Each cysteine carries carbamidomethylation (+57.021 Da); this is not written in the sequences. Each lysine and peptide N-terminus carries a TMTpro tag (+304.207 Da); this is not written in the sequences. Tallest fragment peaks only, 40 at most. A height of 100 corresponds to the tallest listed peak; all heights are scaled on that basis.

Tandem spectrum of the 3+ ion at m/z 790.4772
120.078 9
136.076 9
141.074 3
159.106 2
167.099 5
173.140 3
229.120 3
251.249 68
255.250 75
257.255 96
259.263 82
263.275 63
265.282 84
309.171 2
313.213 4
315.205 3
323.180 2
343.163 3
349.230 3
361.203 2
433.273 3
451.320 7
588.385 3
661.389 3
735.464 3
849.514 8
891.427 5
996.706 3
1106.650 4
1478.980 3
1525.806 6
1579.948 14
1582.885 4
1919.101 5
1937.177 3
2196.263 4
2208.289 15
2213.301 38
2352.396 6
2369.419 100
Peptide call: QVEDDIQQLLKK
ID confidence: good
Elemental formula: C87[13C]21H184N20[15N]6O31 | Error: -2.1 ppm | Cleavages seen: 5 of 11 | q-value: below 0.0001
Ions assigned: 451.320: y1 | 996.706: y3 | 1478.980: y7 | 1937.177: y11 | 433.273: b1 | 661.389: b3 | 891.427: b5 | 1919.101: b11 | 2369.419: precursor

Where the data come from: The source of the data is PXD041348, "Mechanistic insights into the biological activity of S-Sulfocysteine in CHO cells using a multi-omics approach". Sample from Cricetulus griseus. Sample details: run type: fraction series; strain: CHO-K1 GS; material: cells; extract: tryptic peptides, high pH reversed-phase fraction; fraction: fraction 3. The proteins had been digested by trypsin. The instrument in this experiment was timsTOF Pro.